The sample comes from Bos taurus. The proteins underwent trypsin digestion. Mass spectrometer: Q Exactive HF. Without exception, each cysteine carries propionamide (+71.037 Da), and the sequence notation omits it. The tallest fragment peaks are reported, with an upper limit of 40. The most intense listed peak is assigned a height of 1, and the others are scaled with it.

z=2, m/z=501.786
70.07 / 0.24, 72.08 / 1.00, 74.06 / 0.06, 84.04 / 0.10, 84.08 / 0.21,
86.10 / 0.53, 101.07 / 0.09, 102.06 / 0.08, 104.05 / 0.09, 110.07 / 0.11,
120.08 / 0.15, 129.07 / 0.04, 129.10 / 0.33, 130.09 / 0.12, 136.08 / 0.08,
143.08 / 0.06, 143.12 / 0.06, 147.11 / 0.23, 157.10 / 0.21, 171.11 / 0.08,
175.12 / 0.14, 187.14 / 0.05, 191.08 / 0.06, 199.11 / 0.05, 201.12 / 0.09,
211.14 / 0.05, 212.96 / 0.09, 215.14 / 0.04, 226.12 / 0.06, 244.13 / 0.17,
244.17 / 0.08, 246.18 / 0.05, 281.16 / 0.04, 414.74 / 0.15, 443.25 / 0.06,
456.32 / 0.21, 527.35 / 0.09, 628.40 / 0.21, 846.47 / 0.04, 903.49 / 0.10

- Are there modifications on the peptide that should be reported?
  Modifications to report: none.

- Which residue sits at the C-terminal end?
  Residue: lysine (K).

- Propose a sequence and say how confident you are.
  VGSMTAPLVK, 0.99

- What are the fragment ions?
  147.11  y1
246.18  y2
456.32  y4
527.35  y5
628.40  y6
846.47  y8
903.49  y9
157.10  b2
244.13  b3
130.09  y1-NH3
414.74  y8-H2O(2+)
443.25  y9-H2O(2+)
226.12  b3-H2O
129.10  a2
211.14  internal PL
70.07  immonium P
72.08  immonium V
74.06  immonium T
84.08  immonium K-NH3
86.10  immonium L/I
104.05  immonium M